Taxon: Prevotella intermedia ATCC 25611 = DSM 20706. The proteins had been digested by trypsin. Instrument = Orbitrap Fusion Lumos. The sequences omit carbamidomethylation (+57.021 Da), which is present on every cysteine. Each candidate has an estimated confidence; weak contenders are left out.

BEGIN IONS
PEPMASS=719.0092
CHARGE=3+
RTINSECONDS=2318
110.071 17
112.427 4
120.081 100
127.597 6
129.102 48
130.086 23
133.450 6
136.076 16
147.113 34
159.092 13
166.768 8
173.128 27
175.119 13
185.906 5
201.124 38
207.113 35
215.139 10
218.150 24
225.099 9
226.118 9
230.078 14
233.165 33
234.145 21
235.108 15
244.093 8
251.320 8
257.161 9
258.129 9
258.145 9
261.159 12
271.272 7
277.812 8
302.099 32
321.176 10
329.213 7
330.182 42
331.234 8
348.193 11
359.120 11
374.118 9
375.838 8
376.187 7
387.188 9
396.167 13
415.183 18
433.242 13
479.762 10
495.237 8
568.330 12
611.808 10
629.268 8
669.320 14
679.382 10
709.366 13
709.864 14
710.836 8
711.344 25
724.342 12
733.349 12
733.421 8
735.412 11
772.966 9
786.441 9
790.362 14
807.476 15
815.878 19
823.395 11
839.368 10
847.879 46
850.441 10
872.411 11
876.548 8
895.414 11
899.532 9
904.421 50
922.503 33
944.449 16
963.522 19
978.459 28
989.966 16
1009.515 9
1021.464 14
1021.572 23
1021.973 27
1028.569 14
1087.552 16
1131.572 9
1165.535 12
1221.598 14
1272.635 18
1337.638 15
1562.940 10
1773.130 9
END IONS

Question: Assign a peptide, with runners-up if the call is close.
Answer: LSFLDNEDEELDEKM(ox)IAK (near certain)

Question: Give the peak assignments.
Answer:
120.08,Imm-F
129.10,y1-H2O
130.09,y1-NH3
147.11,y1
173.13,a2
201.12,b2
218.15,y2
330.18,b3-H2O
331.23,y3
348.19,b3
359.12,int(DNE)
374.12,int(EDE)
376.19,int(FLD)
724.34,y12-H2O++
733.35,y12++
735.41,y6
786.44,y7-CH4SO
790.36,y13++
815.88,y14-CH4SO++
839.37,b14++
847.88,y14++
850.44,y7
895.41,y15-H2O++
904.42,y15++
963.52,y8
1021.46,y17++
1021.97,y17++ isotope
1028.57,y9-CH4SO
1221.60,y10
1272.64,y11-CH4SO

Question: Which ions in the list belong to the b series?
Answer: b2, b3 and b14.

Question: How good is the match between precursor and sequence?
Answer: Theory gives m/z 719.0086; the error is then +0.9 ppm.